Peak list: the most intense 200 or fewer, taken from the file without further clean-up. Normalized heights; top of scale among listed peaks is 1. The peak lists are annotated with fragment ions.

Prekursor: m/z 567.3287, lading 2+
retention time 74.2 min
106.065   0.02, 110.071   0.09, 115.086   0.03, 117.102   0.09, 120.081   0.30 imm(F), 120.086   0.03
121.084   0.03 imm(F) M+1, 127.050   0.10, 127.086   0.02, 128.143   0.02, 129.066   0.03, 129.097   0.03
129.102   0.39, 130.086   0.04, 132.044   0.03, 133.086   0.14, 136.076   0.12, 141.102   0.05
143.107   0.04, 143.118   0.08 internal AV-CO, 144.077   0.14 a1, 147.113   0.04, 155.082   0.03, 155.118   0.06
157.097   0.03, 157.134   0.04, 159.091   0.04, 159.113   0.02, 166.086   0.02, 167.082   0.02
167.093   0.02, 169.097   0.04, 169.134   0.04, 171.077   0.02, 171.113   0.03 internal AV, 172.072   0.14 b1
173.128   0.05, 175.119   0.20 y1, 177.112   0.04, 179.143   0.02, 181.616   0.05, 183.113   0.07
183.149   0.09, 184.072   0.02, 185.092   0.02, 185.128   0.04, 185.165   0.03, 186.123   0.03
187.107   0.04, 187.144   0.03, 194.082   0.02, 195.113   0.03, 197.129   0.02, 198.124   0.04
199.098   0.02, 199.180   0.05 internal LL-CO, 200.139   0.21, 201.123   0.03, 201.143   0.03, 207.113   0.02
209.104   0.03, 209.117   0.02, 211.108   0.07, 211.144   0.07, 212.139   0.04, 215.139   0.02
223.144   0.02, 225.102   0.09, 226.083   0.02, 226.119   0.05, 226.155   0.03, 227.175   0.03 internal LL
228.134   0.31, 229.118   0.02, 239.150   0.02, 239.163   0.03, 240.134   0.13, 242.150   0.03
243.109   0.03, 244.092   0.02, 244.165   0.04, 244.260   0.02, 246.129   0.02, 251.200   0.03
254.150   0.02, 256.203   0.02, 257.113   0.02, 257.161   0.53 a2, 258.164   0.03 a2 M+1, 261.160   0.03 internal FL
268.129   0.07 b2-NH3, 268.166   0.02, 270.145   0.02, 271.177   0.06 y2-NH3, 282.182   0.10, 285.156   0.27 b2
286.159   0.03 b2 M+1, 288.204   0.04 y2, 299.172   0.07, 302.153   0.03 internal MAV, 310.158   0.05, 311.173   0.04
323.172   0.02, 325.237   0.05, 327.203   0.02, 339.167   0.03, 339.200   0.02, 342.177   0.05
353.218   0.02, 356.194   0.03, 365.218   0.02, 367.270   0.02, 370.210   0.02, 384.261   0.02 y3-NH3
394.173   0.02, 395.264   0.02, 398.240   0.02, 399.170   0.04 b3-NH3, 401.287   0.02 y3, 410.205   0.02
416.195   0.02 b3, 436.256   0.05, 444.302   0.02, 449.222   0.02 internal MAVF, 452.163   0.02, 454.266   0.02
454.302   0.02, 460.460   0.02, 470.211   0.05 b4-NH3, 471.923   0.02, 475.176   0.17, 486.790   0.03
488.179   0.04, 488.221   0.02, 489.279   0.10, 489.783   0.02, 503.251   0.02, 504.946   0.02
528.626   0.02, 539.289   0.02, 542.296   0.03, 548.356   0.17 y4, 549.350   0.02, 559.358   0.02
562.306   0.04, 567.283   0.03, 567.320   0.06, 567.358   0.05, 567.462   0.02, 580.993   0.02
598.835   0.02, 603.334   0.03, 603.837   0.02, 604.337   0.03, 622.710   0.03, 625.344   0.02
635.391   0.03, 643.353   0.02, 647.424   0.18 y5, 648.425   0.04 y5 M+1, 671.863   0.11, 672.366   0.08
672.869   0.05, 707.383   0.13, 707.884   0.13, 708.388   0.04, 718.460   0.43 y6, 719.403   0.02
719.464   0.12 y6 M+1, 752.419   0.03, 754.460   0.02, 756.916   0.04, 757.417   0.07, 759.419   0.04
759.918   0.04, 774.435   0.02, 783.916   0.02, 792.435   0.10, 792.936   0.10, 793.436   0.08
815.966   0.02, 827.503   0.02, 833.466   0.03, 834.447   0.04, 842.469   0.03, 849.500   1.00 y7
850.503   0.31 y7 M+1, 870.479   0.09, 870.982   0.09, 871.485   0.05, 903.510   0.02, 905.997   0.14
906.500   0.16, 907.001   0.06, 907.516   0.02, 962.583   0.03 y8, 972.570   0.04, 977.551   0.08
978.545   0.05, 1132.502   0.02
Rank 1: [Carbamidomethyl]-NLMAVFLLR, likely
Observed mass: 1132.643 Da

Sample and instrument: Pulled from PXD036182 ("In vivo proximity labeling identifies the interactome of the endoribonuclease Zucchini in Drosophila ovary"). Organism of origin: Drosophila melanogaster. Experimental condition: material: ovary; genotype: transgenic Zucchini-TurboID; treatment: bait: Zucchini-TurboID; extract: streptavidin-enriched biotinylated peptides. The protein sample was treated with trypsin for digestion. Note that the data were acquired on Orbitrap Eclipse with HCD fragmentation.